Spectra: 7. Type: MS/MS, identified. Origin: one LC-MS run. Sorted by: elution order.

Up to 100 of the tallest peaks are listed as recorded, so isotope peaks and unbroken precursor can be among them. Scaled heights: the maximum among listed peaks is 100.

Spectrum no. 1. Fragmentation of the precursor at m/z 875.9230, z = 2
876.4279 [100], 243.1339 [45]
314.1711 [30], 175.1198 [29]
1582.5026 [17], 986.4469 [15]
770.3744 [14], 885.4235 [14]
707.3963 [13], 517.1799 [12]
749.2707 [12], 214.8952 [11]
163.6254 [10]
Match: IEALNSHTDEEVHTR, 90%
Chemical formula: C72H115N23O28
Share of listed intensity explained: 46%
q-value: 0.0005
Fragment annotation: b2 (243.13) | b3 (314.17) | y1 (175.12) | y8 (986.45) | y6 (770.37) | y7 (885.42)

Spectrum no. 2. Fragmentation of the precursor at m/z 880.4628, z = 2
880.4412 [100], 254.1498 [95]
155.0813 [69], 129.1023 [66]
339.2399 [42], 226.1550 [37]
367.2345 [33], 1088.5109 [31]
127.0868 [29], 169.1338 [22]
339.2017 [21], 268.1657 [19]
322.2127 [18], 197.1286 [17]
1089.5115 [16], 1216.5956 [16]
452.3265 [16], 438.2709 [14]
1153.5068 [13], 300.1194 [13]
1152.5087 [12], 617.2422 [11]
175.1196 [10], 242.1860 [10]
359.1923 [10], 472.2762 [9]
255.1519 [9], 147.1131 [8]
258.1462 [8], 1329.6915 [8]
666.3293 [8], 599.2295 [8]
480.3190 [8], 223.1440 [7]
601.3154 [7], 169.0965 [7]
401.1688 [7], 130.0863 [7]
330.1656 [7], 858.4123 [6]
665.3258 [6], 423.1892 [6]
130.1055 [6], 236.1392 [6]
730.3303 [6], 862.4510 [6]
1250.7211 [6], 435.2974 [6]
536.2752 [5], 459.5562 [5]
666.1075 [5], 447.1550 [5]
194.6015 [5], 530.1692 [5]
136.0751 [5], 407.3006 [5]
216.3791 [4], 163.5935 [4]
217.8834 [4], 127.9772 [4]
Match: GPVILKPSDTSELM[+15.9949]EK, 99%
Chemical formula: C76H130N18O27S
Share of listed intensity explained: 62%
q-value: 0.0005
Fragment annotation: b3 (254.15) | b2 (155.08) | y1-H2O (129.10) | a4 (339.24) | a3 (226.16) | b4 (367.23) | y10-CH4SO (1088.51) | a2 (127.09) | y10-CH4SO+i (1089.51) | a5 (452.33) | y10+i (1153.51) | int(PSD) (300.12) | y10 (1152.51) | int(PSDTSE) (617.24) | y3-CH4SO (359.19) | y4-CH4SO (472.28) | b3+i (255.15) | y1 (147.11) | y2-H2O (258.15) | y12-CH4SO (1329.69) | b5 (480.32) | y5-CH4SO (601.32) | int(PSDT) (401.17) | y1-NH3 (130.09) | int(SEL) (330.17) | y3 (423.19) | y1-H2O+i (130.11) | b3-H2O (236.14) | y4 (536.28)

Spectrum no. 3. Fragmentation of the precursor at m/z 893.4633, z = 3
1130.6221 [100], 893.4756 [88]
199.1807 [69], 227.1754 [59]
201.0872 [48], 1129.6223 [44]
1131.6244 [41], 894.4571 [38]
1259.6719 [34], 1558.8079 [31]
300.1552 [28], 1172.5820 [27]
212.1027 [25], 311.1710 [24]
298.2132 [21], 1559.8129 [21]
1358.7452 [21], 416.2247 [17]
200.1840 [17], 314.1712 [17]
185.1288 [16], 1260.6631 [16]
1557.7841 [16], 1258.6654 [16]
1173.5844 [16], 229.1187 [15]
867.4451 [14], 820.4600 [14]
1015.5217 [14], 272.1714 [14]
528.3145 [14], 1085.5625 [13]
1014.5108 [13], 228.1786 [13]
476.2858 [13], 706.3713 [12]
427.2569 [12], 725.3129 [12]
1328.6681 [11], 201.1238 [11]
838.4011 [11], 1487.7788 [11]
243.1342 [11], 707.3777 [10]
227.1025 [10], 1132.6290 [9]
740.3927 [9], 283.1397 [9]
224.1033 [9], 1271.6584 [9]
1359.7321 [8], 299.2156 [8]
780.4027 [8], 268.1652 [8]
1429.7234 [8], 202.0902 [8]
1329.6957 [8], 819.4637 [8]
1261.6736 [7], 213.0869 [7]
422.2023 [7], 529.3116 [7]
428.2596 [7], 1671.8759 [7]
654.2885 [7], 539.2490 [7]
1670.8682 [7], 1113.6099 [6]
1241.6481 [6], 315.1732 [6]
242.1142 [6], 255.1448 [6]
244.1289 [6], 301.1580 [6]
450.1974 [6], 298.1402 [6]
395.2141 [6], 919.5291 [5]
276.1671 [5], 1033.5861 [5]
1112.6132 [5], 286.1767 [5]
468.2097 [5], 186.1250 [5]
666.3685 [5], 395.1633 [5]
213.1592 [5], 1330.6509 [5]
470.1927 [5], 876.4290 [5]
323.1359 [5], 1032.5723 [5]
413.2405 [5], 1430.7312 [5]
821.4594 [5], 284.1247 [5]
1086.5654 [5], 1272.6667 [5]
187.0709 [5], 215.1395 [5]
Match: VAPSGPEADALLGATGVSAFSNHLGSPR, 99%
Chemical formula: C116H184N34O39
Share of listed intensity explained: 16%
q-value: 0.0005
Fragment annotation: y11 (1172.58) | y4 (416.22) | y16 (1557.78) | y11+i (1173.58) | y8 (867.45) | y9+i (1015.52) | y2 (272.17) | y10 (1085.56) | y9 (1014.51) | y13 (1328.67) | y12 (1271.66) | y7 (780.40) | b3 (268.17) | y14 (1429.72) | y17+i (1671.88) | y17 (1670.87) | y2-NH3 (255.14) | y6 (666.37) | y14+i (1430.73) | y10+i (1086.57) | y12+i (1272.67)
Probably co-isolated: LIAEVEPNVITESLTR [z=2] - b2 (227.18) | y2 (276.17) | b3 (298.21) | b4 (427.26) | y4 (476.29) | y6 (706.37) | y7 (819.46) | y9 (1032.57) | y10 (1129.62) | y11 (1258.67)

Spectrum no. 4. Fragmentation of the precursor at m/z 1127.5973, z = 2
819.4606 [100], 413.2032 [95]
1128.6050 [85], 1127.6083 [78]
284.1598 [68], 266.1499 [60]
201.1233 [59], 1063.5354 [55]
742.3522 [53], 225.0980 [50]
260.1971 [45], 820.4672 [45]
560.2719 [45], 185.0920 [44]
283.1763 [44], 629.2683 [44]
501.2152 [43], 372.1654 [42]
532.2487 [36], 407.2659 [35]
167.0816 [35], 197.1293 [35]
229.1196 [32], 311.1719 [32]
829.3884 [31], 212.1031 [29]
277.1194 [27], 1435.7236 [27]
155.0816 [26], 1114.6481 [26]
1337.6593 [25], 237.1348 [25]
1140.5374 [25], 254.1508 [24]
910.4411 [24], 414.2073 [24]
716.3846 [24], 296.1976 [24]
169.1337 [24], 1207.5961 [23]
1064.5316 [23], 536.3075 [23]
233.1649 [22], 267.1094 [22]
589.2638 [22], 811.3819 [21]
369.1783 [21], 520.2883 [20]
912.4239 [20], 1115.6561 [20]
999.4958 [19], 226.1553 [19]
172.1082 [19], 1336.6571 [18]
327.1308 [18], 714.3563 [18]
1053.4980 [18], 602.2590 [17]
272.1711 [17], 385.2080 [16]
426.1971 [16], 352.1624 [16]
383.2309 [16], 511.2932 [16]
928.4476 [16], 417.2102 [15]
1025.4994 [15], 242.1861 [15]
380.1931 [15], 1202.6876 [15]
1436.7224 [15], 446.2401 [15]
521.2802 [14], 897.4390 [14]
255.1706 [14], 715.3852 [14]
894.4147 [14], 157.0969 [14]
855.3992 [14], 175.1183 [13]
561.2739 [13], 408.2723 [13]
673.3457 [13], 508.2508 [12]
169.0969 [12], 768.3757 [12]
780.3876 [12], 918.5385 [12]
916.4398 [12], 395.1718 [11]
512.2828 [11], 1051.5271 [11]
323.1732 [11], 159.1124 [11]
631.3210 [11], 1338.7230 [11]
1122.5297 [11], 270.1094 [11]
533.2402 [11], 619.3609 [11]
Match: DIGPGVYDVHSPVVPSVEFIK, 99%
Chemical formula: C105H160N24O31
Share of listed intensity explained: 41%
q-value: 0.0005
Fragment annotation: y7 (819.46) | int(PSVE) (413.20) | int(SPV) (284.16) | int(SPV-H2O) (266.15) | a2 (201.12) | y2 (260.20) | y7+i (820.47) | int(PSVEF) (560.27) | y3 (407.27) | b2 (229.12) | int(GPGV) (311.17) | int(GPG) (212.10) | b14 (1435.72) | y10 (1114.65) | b13+i (1337.66) | b11 (1140.54) | int(PGV) (254.15) | int(PSVE)+i (414.21) | int(PVV) (296.20) | y4 (536.31) | y10+i (1115.66) | b13 (1336.66) | b10 (1053.50) | int(DVH) (352.16) | int(SPVV) (383.23) | a10 (1025.50) | y2-H2O (242.19) | b14+i (1436.72) | b6-H2O (521.28) | int(PSVEF)+i (561.27) | y3+i (408.27) | y8 (918.54) | b9 (916.44) | y12 (1338.72) | b11-H2O (1122.53)

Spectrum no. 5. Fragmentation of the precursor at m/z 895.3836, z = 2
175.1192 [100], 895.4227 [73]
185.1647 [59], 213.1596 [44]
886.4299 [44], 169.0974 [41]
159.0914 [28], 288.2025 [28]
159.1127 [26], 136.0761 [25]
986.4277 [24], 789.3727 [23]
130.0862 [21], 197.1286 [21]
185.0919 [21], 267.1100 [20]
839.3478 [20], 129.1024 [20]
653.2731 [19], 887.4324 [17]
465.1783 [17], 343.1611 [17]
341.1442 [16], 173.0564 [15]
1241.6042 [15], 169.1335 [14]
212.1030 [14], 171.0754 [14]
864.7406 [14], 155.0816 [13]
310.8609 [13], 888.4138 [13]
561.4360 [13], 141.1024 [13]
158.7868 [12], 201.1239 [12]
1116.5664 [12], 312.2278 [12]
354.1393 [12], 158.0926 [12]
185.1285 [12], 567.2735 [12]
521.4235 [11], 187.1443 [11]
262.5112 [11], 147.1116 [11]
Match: DGSTTNDLFWMTMDR, 90%
Chemical formula: C75H112N20O27S2
Share of listed intensity explained: 23%
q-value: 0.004
Fragment annotation: y1 (175.12) | imm. W (159.09) | y7 (986.43) | y6 (839.35) | y5 (653.27) | int(NDL) (343.16) | b2 (173.06) | y1-NH3 (158.09)

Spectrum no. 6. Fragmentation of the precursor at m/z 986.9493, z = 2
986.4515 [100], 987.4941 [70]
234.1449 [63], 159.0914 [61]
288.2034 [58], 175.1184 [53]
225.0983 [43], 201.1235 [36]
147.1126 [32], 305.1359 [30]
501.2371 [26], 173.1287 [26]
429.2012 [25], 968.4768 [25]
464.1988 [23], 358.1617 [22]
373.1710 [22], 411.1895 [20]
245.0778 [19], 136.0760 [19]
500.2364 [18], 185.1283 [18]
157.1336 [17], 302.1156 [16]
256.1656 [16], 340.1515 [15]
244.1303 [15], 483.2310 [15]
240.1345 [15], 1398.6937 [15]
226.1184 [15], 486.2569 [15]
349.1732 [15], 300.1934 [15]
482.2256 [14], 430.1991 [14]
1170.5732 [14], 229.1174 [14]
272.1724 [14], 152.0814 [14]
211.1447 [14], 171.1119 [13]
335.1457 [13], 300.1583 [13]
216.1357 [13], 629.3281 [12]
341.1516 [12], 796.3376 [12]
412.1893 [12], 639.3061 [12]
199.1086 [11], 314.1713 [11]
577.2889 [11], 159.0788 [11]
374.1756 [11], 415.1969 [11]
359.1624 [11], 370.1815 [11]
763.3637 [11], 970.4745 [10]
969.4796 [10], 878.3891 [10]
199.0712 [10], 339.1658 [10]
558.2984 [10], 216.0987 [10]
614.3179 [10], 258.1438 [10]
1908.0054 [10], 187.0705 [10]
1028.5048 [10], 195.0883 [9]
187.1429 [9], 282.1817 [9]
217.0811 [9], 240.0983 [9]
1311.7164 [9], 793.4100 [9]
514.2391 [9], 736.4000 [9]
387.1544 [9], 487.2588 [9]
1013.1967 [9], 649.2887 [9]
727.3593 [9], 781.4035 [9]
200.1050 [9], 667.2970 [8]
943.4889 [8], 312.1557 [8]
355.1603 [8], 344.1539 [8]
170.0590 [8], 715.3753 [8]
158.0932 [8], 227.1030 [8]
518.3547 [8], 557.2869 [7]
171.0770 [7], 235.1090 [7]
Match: HSQQWELWDWIDDSK, 99%
Chemical formula: C90H121N23O28
Share of listed intensity explained: 21%
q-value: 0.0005
Fragment annotation: y2 (234.14) | imm. W (159.09) | b2 (225.10) | y1 (147.11) | y4 (464.20) | y3 (349.17) | b3-H2O (335.15) | y2-H2O (216.14) | b6 (796.34) | y5 (577.29) | int(LWD) (415.20) | y6 (763.36) | y7 (878.39) | b5-H2O (649.29) | b5 (667.30) | int(SQQ) (344.15)

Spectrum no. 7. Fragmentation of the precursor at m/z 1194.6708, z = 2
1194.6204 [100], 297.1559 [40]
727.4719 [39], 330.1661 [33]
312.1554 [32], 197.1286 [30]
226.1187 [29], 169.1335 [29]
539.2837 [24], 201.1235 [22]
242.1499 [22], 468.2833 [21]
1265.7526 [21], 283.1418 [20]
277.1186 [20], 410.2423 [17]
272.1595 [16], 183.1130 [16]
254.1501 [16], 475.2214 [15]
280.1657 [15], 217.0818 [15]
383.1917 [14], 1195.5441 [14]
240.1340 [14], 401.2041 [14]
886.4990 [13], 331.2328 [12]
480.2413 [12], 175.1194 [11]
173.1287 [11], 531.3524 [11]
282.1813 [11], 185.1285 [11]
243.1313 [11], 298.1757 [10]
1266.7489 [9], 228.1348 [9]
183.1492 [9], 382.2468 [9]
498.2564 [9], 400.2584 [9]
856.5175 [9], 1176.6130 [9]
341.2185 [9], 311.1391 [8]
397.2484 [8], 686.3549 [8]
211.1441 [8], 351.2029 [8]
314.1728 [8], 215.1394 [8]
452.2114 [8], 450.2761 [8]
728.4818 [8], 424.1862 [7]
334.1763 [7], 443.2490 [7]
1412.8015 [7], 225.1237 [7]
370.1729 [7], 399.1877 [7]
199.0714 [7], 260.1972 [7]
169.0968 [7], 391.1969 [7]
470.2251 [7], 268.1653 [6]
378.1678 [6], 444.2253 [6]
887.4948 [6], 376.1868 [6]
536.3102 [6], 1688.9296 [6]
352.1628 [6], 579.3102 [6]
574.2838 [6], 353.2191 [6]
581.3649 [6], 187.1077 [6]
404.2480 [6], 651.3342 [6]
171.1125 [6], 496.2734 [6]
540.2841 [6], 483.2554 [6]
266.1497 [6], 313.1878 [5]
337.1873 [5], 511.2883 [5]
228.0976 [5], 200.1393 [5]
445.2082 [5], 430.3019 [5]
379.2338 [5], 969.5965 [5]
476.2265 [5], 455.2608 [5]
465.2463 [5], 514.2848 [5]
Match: LSELASVFEFPQAIEPVTVAIK, 99%
Chemical formula: C112H178N24O33
Share of listed intensity explained: 42%
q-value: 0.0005
Fragment annotation: int(PQA) (297.16) | y7 (727.47) | b3 (330.17) | b3-H2O (312.16) | int(PQAIE) (539.28) | b2 (201.12) | int(PVTVA) (468.28) | y12 (1265.75) | int(PQAI) (410.24) | int(LAS) (272.16) | b2-H2O (183.11) | int(LAS-H2O) (254.15) | int(PVT-H2O) (280.17) | int(SELA) (401.20) | y3 (331.23) | a2 (173.13) | y5 (531.35) | int(PVT) (298.18) | y12+i (1266.75) | y8 (856.52) | int(ELA) (314.17) | y7+i (728.48) | int(FEF) (424.19) | int(SVF) (334.18) | b4 (443.25) | y13 (1412.80) | y2 (260.20) | int(FPQA) (444.23) | int(VFE) (376.19) | y15 (1688.93) | int(PVTVAI) (581.36) | b5-H2O (496.27) | int(PQAIE)+i (540.28) | int(QAI) (313.19) | y4 (430.30) | y9 (969.60) | b5 (514.28)

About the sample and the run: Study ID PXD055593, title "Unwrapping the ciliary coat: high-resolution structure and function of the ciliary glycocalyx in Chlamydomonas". The sample was taken from Chlamydomonas reinhardtii. The study characterises the ciliary glycocalyx of Chlamydomonas reinhardtii, whose main component is the mucin-like glycoprotein FMG1B, using cryo-EM, cryo-ET and proteomics, and compares wild type with fmg1b and fmg1a-fmg1b mutants. The runs deposited here are in-source CID LC-MS/MS analyses of isolated cilia from the wild-type strain, used to identify N-glycosites of FMG1B. Isolated cilia lysed in Tris/SDS buffer with sonication, 60 µg protein digested with trypsin and desalted; nano-LC on a 50 cm C18 column, Q Exactive HF, in-source collision-induced dissociation MS/MS for N-glycopeptide identification. Sample details: strain: M32; genotype: wild type; material: isolated cilia. The proteins had been digested by trypsin. Mass spectrometer Q Exactive HF, fragmentation HCD.